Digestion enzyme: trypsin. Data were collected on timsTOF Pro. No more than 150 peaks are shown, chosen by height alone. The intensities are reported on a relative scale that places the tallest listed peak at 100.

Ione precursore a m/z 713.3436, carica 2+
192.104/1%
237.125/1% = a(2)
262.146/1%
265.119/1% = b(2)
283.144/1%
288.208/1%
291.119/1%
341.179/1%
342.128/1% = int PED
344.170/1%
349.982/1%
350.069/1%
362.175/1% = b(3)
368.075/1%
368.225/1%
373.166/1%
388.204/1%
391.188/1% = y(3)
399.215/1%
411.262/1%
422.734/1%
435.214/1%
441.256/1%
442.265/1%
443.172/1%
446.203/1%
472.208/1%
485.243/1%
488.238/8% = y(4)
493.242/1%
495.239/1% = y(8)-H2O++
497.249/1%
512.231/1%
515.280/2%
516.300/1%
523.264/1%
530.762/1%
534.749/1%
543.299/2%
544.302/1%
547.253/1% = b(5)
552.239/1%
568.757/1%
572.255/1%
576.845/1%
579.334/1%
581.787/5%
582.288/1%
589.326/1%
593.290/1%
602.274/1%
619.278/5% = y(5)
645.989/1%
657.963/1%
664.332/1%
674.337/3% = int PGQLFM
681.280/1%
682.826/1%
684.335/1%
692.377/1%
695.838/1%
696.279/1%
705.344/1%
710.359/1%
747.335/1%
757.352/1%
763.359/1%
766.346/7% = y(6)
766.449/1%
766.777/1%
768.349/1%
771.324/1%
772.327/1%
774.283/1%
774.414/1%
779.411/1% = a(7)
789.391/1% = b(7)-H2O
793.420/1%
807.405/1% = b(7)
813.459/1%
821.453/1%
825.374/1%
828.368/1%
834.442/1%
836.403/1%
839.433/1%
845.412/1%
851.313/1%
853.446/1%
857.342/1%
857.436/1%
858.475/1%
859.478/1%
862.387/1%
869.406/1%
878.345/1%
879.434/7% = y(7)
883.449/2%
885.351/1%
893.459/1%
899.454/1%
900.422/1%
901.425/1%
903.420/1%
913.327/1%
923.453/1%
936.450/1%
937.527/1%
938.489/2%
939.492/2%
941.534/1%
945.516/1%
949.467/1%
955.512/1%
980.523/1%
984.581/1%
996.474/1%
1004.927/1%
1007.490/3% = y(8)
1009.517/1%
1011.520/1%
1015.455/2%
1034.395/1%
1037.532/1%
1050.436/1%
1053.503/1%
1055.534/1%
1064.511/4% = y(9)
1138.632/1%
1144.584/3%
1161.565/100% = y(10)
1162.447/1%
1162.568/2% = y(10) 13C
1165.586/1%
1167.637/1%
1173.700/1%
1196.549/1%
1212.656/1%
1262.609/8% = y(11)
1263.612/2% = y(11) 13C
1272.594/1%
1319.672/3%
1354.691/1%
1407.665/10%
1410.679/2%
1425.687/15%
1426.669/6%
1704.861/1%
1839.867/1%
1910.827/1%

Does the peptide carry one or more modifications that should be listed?
Nope.

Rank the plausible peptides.
YTPGQLFMPEDK - 0.99

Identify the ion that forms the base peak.
The peak at m/z 1161.565 is assigned to y(10), which represents the last 10 residues (PGQLFMPEDK), charge 1+.

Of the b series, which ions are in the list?
b2, b3, b5 and b7.

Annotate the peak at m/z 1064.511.
The m/z 1064.511 peak is y(9), meaning the last 9 residues (GQLFMPEDK), charge 1+.